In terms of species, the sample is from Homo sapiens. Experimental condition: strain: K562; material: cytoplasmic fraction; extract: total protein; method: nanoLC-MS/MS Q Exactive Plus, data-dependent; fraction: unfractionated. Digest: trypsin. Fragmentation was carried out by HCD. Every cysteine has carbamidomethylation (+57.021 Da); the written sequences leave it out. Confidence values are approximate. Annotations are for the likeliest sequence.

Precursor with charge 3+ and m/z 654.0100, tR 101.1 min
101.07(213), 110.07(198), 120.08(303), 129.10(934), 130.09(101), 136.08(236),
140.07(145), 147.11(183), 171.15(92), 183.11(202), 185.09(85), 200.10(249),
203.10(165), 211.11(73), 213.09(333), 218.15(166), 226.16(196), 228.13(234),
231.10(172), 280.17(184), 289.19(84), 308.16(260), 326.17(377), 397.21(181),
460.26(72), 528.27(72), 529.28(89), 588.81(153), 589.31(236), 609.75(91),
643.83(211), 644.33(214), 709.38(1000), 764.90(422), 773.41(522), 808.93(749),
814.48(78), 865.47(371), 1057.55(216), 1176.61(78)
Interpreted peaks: 147.11 -> y1, 218.15 -> y2, 289.19 -> y3, 460.26 -> y8(2+), 1176.61 -> y10, 588.81 -> y10(2+), 709.38 -> y12(2+), 773.41 -> y13(2+), 808.93 -> y14(2+), 865.47 -> y15(2+), 231.10 -> b2, 129.10 -> y1-H2O, 130.09 -> y1-NH3, 643.83 -> y11-H2O(2+), 644.33 -> y11-NH3(2+), 764.90 -> y13-NH3(2+), 213.09 -> b2-H2O, 326.17 -> b3-H2O, 397.21 -> b4-H2O, 203.10 -> a2, 200.10 -> int(AQ), 101.07 -> immonium Q, 120.08 -> immonium F
Proposed sequence: ETLAQLQQEFQRAQAAK [90%]
Formula: C84H138N26O28
Mass error: -4.7 ppm
Explained intensity: 73%
Protein: Prefoldin subunit 6 (PFDN6, O15212)
Protein positions: 106-122
Species: Homo sapiens
Residues whose order the peaks leave open: E1-T2, L6-Q7, Q8-E9, F10-Q14